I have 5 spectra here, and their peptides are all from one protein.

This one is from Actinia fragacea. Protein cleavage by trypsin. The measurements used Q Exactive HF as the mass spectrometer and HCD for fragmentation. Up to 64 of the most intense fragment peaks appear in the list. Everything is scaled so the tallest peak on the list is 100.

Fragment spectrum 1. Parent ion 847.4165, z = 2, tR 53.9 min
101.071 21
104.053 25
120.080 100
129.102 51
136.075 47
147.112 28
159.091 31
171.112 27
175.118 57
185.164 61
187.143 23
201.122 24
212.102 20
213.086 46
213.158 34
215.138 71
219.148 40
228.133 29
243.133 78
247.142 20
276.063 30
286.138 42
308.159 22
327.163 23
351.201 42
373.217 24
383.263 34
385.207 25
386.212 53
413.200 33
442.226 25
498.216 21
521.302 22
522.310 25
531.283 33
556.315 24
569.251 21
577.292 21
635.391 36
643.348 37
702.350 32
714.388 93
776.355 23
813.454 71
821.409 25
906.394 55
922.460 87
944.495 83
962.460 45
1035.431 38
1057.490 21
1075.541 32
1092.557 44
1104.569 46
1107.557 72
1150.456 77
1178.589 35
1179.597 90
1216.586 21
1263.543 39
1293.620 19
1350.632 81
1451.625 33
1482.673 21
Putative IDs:
1. ETIGDAYMVASGLPNR [secure, 99%]
Ion assignments:
101.071 21 unknown
104.053 25 imm M
120.080 100 unknown
129.102 51 unknown
136.075 47 imm Y
147.112 28 unknown
159.091 31 unknown
171.112 27 unknown
175.118 57 y1
185.164 61 unknown
187.143 23 unknown
201.122 24 unknown
212.102 20 unknown
213.086 46 b2-H2O
213.158 34 unknown
215.138 71 unknown
219.148 40 unknown
228.133 29 unknown
243.133 78 unknown
247.142 20 unknown
276.063 30 unknown
286.138 42 internal IGD
308.159 22 unknown
327.163 23 unknown
351.201 42 unknown
373.217 24 unknown
383.263 34 unknown
385.207 25 unknown
386.212 53 y3
413.200 33 unknown
442.226 25 unknown
498.216 21 b5-H2O
521.302 22 unknown
522.310 25 unknown
531.283 33 unknown
556.315 24 y5
569.251 21 b6-H2O
577.292 21 unknown
635.391 36 unknown
643.348 37 y6
702.350 32 unknown
714.388 93 y7
776.355 23 unknown
813.454 71 y8
821.409 25 unknown
906.394 55 unknown
922.460 87 unknown
944.495 83 y9
962.460 45 unknown
1035.431 38 unknown
1057.490 21 unknown
1075.541 32 unknown
1092.557 44 unknown
1104.569 46 unknown
1107.557 72 y10
1150.456 77 unknown
1178.589 35 y11
1179.597 90 unknown
1216.586 21 unknown
1263.543 39 unknown
1293.620 19 y12
1350.632 81 y13
1451.625 33 unknown
1482.673 21 unknown

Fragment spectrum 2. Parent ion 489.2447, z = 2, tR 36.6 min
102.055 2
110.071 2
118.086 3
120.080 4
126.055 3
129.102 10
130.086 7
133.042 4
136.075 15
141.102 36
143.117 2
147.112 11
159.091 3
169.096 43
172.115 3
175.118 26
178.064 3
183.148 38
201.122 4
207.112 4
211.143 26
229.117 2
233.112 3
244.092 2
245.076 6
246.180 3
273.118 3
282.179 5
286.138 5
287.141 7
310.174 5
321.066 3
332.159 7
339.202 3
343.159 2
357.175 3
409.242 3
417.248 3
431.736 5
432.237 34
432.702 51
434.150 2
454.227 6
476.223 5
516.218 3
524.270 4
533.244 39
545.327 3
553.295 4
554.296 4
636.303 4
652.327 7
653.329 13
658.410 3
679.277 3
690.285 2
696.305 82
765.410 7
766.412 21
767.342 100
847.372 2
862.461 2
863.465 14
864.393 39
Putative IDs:
1. LPAYGWDR [secure, 99%]
Ion assignments:
102.055 2 unknown
110.071 2 unknown
118.086 3 unknown
120.080 4 unknown
126.055 3 unknown
129.102 10 unknown
130.086 7 unknown
133.042 4 unknown
136.075 15 imm Y
141.102 36 internal PA-CO
143.117 2 unknown
147.112 11 unknown
159.091 3 imm W
169.096 43 internal PA
172.115 3 unknown
175.118 26 y1
178.064 3 unknown
183.148 38 a2
201.122 4 unknown
207.112 4 unknown
211.143 26 b2
229.117 2 unknown
233.112 3 unknown
244.092 2 unknown
245.076 6 unknown
246.180 3 unknown
273.118 3 y2-NH3
282.179 5 b3
286.138 5 unknown
287.141 7 unknown
310.174 5 unknown
321.066 3 unknown
332.159 7 internal PAY
339.202 3 unknown
343.159 2 unknown
357.175 3 unknown
409.242 3 unknown
417.248 3 unknown
431.736 5 unknown
432.237 34 unknown
432.702 51 y7++
434.150 2 unknown
454.227 6 unknown
476.223 5 y3
516.218 3 y4-NH3
524.270 4 unknown
533.244 39 y4
545.327 3 unknown
553.295 4 unknown
554.296 4 unknown
636.303 4 unknown
652.327 7 unknown
653.329 13 unknown
658.410 3 unknown
679.277 3 y5-NH3
690.285 2 internal PAYGWD
696.305 82 y5
765.410 7 unknown
766.412 21 unknown
767.342 100 y6
847.372 2 y7-NH3
862.461 2 unknown
863.465 14 unknown
864.393 39 y7

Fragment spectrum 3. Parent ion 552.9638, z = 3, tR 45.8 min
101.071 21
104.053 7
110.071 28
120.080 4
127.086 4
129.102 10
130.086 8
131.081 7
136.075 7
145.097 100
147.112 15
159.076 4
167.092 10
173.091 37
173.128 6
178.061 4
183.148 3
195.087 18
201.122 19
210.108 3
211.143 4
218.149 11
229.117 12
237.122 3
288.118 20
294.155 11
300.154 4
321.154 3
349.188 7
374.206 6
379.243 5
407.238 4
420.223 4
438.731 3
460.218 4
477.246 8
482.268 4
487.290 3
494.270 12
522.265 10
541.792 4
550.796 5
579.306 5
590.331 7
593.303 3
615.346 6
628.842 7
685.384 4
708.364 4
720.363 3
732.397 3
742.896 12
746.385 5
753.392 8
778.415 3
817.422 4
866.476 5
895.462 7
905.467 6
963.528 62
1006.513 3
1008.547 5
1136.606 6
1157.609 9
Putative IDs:
1. TADLVGHPLYIQMAK [secure, 99%]
Ion assignments:
101.071 21 imm Q
104.053 7 imm M
110.071 28 imm H
120.080 4 unknown
127.086 4 unknown
129.102 10 y1-H2O
130.086 8 y1-NH3
131.081 7 unknown
136.075 7 imm Y
145.097 100 a2
147.112 15 y1
159.076 4 unknown
167.092 10 internal GH-CO
173.091 37 b2
173.128 6 unknown
178.061 4 unknown
183.148 3 internal PL-CO
195.087 18 internal GH
201.122 19 y2-NH3
210.108 3 unknown
211.143 4 internal PL
218.149 11 y2
229.117 12 internal DL
237.122 3 unknown
288.118 20 b3
294.155 11 internal VGH
300.154 4 internal ADL
321.154 3 unknown
349.188 7 y3
374.206 6 internal PLY
379.243 5 unknown
407.238 4 internal LVGH
420.223 4 unknown
438.731 3 unknown
460.218 4 y4-NH3
477.246 8 y4
482.268 4 y8++
487.290 3 internal PLYI
494.270 12 unknown
522.265 10 unknown
541.792 4 unknown
550.796 5 y9++
579.306 5 y10++
590.331 7 y5
593.303 3 unknown
615.346 6 internal PLYIQ
628.842 7 y11++
685.384 4 y12++
708.364 4 unknown
720.363 3 b13++
732.397 3 unknown
742.896 12 y13++
746.385 5 internal PLYIQM
753.392 8 y6
778.415 3 y14++
817.422 4 unknown
866.476 5 y7
895.462 7 unknown
905.467 6 unknown
963.528 62 y8
1006.513 3 unknown
1008.547 5 unknown
1136.606 6 unknown
1157.609 9 y10

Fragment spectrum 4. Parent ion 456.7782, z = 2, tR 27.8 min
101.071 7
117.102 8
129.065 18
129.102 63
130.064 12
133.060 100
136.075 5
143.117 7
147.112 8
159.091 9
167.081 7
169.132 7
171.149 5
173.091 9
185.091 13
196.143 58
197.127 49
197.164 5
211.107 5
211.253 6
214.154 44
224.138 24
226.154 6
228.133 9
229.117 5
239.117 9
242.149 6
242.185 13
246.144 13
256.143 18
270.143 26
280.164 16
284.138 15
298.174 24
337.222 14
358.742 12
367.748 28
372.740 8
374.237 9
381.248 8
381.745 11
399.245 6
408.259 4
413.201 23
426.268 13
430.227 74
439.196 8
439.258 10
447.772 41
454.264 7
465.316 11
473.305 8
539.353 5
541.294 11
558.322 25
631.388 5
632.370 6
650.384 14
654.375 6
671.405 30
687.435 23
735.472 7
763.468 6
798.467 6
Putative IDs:
1. QILKPSLN [secure, 99%]
Ion assignments:
101.071 7 a1
117.102 8 unknown
129.065 18 unknown
129.102 63 unknown
130.064 12 unknown
133.060 100 y1
136.075 5 unknown
143.117 7 unknown
147.112 8 unknown
159.091 9 unknown
167.081 7 internal PS-H2O
169.132 7 unknown
171.149 5 unknown
173.091 9 unknown
185.091 13 internal PS
196.143 58 unknown
197.127 49 unknown
197.164 5 unknown
211.107 5 unknown
211.253 6 unknown
214.154 44 a2
224.138 24 b2-H2O
226.154 6 internal KP
228.133 9 y2-H2O
229.117 5 y2-NH3
239.117 9 unknown
242.149 6 b2
242.185 13 internal LK
246.144 13 y2
256.143 18 unknown
270.143 26 unknown
280.164 16 internal PSL-H2O
284.138 15 unknown
298.174 24 internal PSL
337.222 14 b3-H2O
358.742 12 unknown
367.748 28 unknown
372.740 8 unknown
374.237 9 unknown
381.248 8 unknown
381.745 11 b7-H2O++
399.245 6 unknown
408.259 4 unknown
413.201 23 y4-NH3
426.268 13 internal LKPS
430.227 74 y4
439.196 8 unknown
439.258 10 unknown
447.772 41 precursor-H2O++
454.264 7 unknown
465.316 11 b4-H2O
473.305 8 unknown
539.353 5 unknown
541.294 11 y5-NH3
558.322 25 y5
631.388 5 unknown
632.370 6 unknown
650.384 14 b6-NH3
654.375 6 y6-NH3
671.405 30 y6
687.435 23 unknown
735.472 7 unknown
763.468 6 b7-NH3
798.467 6 unknown

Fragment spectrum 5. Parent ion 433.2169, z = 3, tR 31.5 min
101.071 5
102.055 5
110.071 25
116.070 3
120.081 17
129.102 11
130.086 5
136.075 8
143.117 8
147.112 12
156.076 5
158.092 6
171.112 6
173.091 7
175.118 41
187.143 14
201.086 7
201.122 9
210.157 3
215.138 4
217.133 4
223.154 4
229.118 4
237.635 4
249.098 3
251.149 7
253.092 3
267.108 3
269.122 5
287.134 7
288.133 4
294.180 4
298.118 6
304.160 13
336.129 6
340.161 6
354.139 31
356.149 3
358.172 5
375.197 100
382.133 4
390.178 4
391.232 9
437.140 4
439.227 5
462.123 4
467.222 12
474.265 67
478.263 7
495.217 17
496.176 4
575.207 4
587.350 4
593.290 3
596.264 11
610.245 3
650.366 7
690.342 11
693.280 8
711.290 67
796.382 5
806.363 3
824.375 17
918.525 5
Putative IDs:
1. TDHLEDIVAER [secure, 99%]
Ion assignments:
101.071 5 unknown
102.055 5 imm E
110.071 25 imm H
116.070 3 unknown
120.081 17 unknown
129.102 11 unknown
130.086 5 unknown
136.075 8 unknown
143.117 8 internal VA-CO
147.112 12 unknown
156.076 5 unknown
158.092 6 y1-NH3
171.112 6 internal VA
173.091 7 internal AE-CO
175.118 41 y1
187.143 14 unknown
201.086 7 internal AE
201.122 9 internal DI-CO
210.157 3 unknown
215.138 4 unknown
217.133 4 unknown
223.154 4 internal HL-CO
229.118 4 internal DI
237.635 4 y4++
249.098 3 unknown
251.149 7 internal HL
253.092 3 internal DH
267.108 3 unknown
269.122 5 unknown
287.134 7 y2-NH3
288.133 4 unknown
294.180 4 y5++
298.118 6 unknown
304.160 13 y2
336.129 6 b3-H2O
340.161 6 unknown
354.139 31 b3
356.149 3 b6++
358.172 5 y3-NH3
375.197 100 y3
382.133 4 unknown
390.178 4 unknown
391.232 9 unknown
437.140 4 unknown
439.227 5 a4
462.123 4 unknown
467.222 12 b4
474.265 67 y4
478.263 7 unknown
495.217 17 internal DHLE
496.176 4 unknown
575.207 4 unknown
587.350 4 y5
593.290 3 unknown
596.264 11 b5
610.245 3 unknown
650.366 7 unknown
690.342 11 unknown
693.280 8 b6-H2O
711.290 67 b6
796.382 5 a7
806.363 3 b7-H2O
824.375 17 b7
918.525 5 unknown

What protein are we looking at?
Guanylate cyclase (LOC116296150, A0A6P8HXB2, Actinia tenebrosa).

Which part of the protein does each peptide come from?
LPAYGWDR (176-183), QILKPSLN (557-564), TADLVGHPLYIQMAK (758-772), TDHLEDIVAER (815-825), ETIGDAYMVASGLPNR (912-927).

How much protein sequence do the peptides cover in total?
Residues covered: 58; residues in the protein: 1067; coverage: 5%.